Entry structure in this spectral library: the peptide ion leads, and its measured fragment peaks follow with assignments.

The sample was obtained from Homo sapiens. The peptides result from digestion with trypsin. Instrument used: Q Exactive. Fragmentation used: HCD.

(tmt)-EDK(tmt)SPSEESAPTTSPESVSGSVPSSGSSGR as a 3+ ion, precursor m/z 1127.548
[138.055,7]
[175.119,9] y1
[178.189,75]
[181.097,7] int PT-H2O
[199.108,11] int PT
[227.103,14] int PE
[230.170,18] whole tag
[238.119,8]
[282.145,11]
[296.124,13] int PSE-H2O
[314.135,15] int PSE
[362.846,8]
[463.224,6] y5
[474.240,26] b2
[537.815,9]
[602.337,13]
[607.327,10] b7-H2O++
[616.333,22] b7++
[637.290,9] y7
[666.857,18]
[680.352,10]
[680.855,68] b8++
[706.360,10]
[709.367,7]
[710.374,22]
[715.366,36] b9-H2O++
[717.318,20] y8-NH3
[723.873,12]
[724.370,88] b9++
[729.844,6] y16-H2O++
[734.344,100] y8
[745.894,32]
[750.885,22] b10-H2O++
[759.889,89] b10++
[808.417,15] b11++
[831.502,12] b3
[833.414,15] y9
[849.936,11] b12-H2O++
[858.940,7] b12++
[873.451,7]
[890.539,7] a4
[891.454,6]
[900.462,7] b13-H2O++
[918.532,22] b4
[920.443,14] y10
[943.977,10] b14-H2O++
[977.466,22] y11
[1046.486,6] y12-H2O
[1064.498,56] y12
[1102.608,7] b6
[1163.565,19] y13
[1250.598,25] y14
[1274.602,8]
[1379.631,11] y15
[1447.740,13] b9
[1476.691,56] y16
[1490.766,14] a10
[1518.774,13] b10
[1545.706,6] y17-H2O
[1563.723,20] y17
[1664.771,13] y18
[1862.868,8] y20
[1889.761,8]
[1923.871,7]
Probability: 99%

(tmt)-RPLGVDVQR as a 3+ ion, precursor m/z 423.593
[101.071,4] imm(Q)
[102.055,3]
[110.071,14]
[112.087,8] imm(R-NH3)
[115.087,4]
[116.071,8]
[154.061,3]
[157.097,3] int GV
[158.092,11] y1-NH3
[175.119,45] y1
[178.188,63]
[178.194,4]
[187.108,6]
[193.640,5] b1++
[213.087,13]
[226.119,5]
[228.135,4] int VQ
[230.143,5]
[230.170,23] whole tag
[247.197,3]
[248.181,16]
[252.098,5]
[268.166,3] int PLG
[269.125,6]
[272.125,5] int GVD
[276.167,7]
[276.198,6]
[284.711,6]
[286.151,9] y2-NH3
[288.203,3]
[303.178,8] y2
[315.260,4]
[327.219,6] b4++
[341.250,5]
[343.255,14]
[344.250,11]
[358.229,5]
[362.756,8]
[369.245,45]
[376.277,3]
[398.275,15]
[402.247,30] y3
[434.267,100] b6++
[442.324,14]
[466.298,7] b2-NH3
[469.806,3]
[492.314,4]
[513.360,8]
[517.273,25] y4
[551.390,5]
[555.821,3]
[556.323,3]
[557.331,5]
[570.382,10]
[579.383,5] b3-NH3
[616.343,6] y5
[636.404,23] b4-NH3
[673.365,19] y6
[699.424,5]
[709.402,3]
[786.447,4] y7
[850.501,4] b6-NH3
[867.527,8] b6
[883.501,11] y8
Probability: 99%

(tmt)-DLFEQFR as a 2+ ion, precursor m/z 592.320
[101.071,9] imm(Q)
[102.055,8] imm(E)
[110.071,7]
[112.087,6] imm(R-NH3)
[115.087,7]
[116.071,8]
[120.081,49] imm(F)
[136.076,17]
[155.081,6]
[158.092,26] y1-NH3
[173.149,8]
[174.055,6]
[175.119,78] y1
[178.184,20]
[178.190,100]
[188.160,7]
[190.097,12]
[214.274,6]
[230.170,70] whole tag
[230.178,8]
[231.113,7]
[248.181,11]
[258.109,7] int EQ
[273.213,7]
[301.208,6]
[305.161,22] y2-NH3
[322.188,14] y2
[345.197,56] b1
[363.642,6]
[376.276,16]
[386.260,6]
[405.177,6] int FEQ
[415.209,8]
[430.286,12] a2
[433.221,7] y3-NH3
[450.246,34] y3
[458.282,55] b2
[482.327,6]
[518.263,6] int LFEQ
[521.191,6]
[549.351,10]
[574.339,9]
[577.356,14] a3
[579.290,7] y4
[603.322,8]
[605.351,67] b3
[706.398,15] a4
[716.406,8]
[726.357,18] y5
[734.393,82] b4
[751.420,8]
[809.410,6]
[834.459,16] a5
[839.442,89] y6
[842.360,7]
[862.452,45] b5
[954.468,20]
[958.456,9]
[981.528,7]
[1008.487,10]
[1011.489,9]
[1025.505,54]
[1028.517,47]
[1086.463,8]
Probability: 99%